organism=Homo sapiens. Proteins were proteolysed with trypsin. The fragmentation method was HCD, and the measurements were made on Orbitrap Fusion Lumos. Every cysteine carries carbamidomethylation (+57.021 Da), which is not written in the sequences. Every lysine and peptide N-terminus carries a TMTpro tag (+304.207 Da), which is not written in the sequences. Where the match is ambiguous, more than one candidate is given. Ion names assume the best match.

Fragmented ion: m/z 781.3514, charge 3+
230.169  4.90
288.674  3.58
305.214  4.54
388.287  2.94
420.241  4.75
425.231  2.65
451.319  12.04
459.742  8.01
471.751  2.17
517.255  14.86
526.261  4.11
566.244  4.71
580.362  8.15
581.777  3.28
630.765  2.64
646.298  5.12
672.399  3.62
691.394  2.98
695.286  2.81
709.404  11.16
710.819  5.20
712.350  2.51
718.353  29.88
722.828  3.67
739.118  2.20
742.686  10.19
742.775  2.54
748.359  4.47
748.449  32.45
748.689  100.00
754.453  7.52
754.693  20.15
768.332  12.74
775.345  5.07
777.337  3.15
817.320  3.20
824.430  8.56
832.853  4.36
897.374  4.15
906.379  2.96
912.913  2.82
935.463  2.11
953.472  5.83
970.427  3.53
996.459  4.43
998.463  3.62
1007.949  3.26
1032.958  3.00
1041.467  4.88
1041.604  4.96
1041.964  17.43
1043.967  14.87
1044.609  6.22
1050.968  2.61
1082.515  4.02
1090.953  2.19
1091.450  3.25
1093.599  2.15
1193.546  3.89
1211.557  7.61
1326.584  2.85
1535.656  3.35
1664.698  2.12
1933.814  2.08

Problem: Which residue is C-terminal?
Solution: Lysine, K.

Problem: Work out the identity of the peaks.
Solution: 451.32 [y_1 +K] | 580.36 [y_2 +E] | 709.40 [y_3 +E] | 824.43 [y_4 +D] | 953.47 [y_5 +E] | 1082.52 [y_6 +E] | 1211.56 [y_7 +E] | 1326.58 [y_8 +D] | 420.24 [b_1 +D] | 288.67 [b_2^2+ +R] | 425.23 [b_4^2+ +IC] | 566.24 [b_6^2+ +S(ph)D] | 630.77 [b_7^2+ +E] | 695.29 [b_8^2+ +E] | 817.32 [b_10^2+ +ED] | 691.39 [y_3-H2O] | 935.46 [y_5-H2O] | 1193.55 [y_7-H2O] | 912.91 [y_12-H3PO4^2+] | 672.40 [b_3-NH3] | 459.74 [b_5-H3PO4^2+] | 517.26 [b_6-H3PO4^2+] | 581.78 [b_7-H3PO4^2+] | 646.30 [b_8-H3PO4^2+] | 710.82 [b_9-H3PO4^2+] | 1535.66 [b_10-H3PO4] | 768.33 [b_10-H3PO4^2+] | 1664.70 [b_11-H3PO4] | 832.85 [b_11-H3PO4^2+] | 897.37 [b_12-H3PO4^2+] | 748.69 [precursor-H3PO4^3+] | 775.35 [precursor-H2O^3+] | 305.21 [cleaved tag]

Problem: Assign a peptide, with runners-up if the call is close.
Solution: DRICS(ph)DEEEDEEK (99%)